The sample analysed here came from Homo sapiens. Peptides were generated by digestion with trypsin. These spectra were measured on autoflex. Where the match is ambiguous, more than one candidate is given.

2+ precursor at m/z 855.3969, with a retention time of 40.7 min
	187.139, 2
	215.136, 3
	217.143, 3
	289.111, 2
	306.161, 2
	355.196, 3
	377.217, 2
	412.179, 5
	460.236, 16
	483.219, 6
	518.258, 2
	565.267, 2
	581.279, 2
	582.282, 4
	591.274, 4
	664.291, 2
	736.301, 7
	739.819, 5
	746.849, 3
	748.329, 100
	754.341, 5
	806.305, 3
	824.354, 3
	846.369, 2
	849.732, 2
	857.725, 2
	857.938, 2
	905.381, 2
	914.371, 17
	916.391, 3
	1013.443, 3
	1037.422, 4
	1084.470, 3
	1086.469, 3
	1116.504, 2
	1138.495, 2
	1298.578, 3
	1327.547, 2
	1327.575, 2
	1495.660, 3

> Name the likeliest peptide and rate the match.
TIPANEAVC[Carbamidomethyl]YMPESK [0.99]

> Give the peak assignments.
y4	460.236
y5	591.274
y6	754.341
y7	914.371
y8	1013.443
y9	1084.470
y11	1327.575
y11^2+	664.291
y13	1495.660
y13^2+	748.329
b2	215.136
y13-17^2+	739.819
internal PANE	412.179
internal PANEA	483.219
internal PANEAV	582.282

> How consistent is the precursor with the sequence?
The calculated value is m/z 855.3973, and the resulting error is -0.5 ppm.